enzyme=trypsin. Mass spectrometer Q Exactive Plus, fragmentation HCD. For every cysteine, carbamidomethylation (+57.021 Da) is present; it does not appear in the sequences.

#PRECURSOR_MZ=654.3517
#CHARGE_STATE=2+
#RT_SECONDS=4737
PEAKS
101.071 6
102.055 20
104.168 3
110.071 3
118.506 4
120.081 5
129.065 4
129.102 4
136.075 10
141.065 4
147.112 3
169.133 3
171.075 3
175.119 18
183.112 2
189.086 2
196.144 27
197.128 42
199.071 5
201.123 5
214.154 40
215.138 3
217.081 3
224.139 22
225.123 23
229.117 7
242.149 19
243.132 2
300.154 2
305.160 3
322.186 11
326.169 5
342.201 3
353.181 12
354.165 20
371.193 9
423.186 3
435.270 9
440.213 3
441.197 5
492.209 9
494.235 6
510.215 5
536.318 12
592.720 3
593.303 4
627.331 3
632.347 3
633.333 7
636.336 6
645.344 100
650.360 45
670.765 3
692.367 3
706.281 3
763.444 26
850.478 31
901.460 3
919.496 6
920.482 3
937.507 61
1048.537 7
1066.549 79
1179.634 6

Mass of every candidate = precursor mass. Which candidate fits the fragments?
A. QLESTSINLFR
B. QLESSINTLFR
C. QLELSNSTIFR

Answer: B

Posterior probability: 0.99
Fragment assignments:
101.071: a1
102.055: imm(E)
120.081: imm(F)
175.119: y1
183.112: int SI-H2O
189.086: int ES-CO
197.128: int TL-H2O
199.071: int ES-H2O
201.123: int SI
214.154: a2
215.138: int TL
217.081: int ES
224.139: b2-H2O
225.123: b2-NH3
242.149: b2
243.132: int LE
305.160: y2-NH3
322.186: y2
353.181: b3-H2O
354.165: b3-NH3
371.193: b3
435.270: y3
440.213: b4-H2O
441.197: b4-NH3
536.318: y4
632.347: y5-H2O
633.333: y5-NH3
645.344: precursor-H2O++
650.360: y5
763.444: y6
850.478: y7
919.496: y8-H2O
920.482: y8-NH3
937.507: y8
1048.537: y9-H2O
1066.549: y9
1179.634: y10
Probable co-eluting peptide: IDLAPGSYM(+15.99)QHDHDVGAVVVGFDR (4+, m/z 654.31): b2 229.117, b3 342.201, y4 494.235, y5 593.303, y6 692.367